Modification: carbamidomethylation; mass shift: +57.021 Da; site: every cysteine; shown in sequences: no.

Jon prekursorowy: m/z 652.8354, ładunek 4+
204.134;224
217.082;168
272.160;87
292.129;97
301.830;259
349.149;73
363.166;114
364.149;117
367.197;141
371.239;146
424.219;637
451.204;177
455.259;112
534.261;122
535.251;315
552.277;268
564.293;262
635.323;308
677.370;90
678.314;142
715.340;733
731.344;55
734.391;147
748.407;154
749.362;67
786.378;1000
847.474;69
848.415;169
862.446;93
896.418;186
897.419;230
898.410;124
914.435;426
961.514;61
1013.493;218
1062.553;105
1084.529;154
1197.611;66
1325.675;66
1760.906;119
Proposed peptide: AVTDFTNVIGQHQLAVQAYQGYGK (secure)
Mods: none
Theoretical neutral mass: 2607.3082 Da
Matched intensity: 61%
Cleavages seen: 10 of 23
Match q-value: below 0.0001
Source protein: Carnitine O-acetyltransferase, mitochondrial (SMACR_01845, A0A8S9A5W8)
Location: 416-439
Protein's organism: Sordaria macrospora
Observed mass: 2607.312 Da
Order taken from the database: A1-T3, D4-V8, I9-H12, Q13-V16, G23-K24
Assignments:
ion	m/z
y(2)	204.13
internal-TD	217.08
b(3)	272.16
internal-YQ	292.13
internal-YQG	349.15
internal-FTN	363.17
internal-TDF	364.15
y(3)	367.20
y(4)	424.22
internal-GQHQ	451.20
y(5)-NH3	535.25
y(5)	552.28
y(6)	715.34
y(7)	786.38
b(8)	848.42
y(8)	914.44
y(12)	1325.68
y(16)	1760.91

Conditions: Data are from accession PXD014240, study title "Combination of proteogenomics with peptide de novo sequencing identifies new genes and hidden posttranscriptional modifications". Source organism: Sordaria macrospora. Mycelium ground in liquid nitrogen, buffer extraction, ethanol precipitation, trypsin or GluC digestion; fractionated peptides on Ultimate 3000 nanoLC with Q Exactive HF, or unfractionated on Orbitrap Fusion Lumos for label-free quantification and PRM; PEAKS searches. Proteins were digested with trypsin.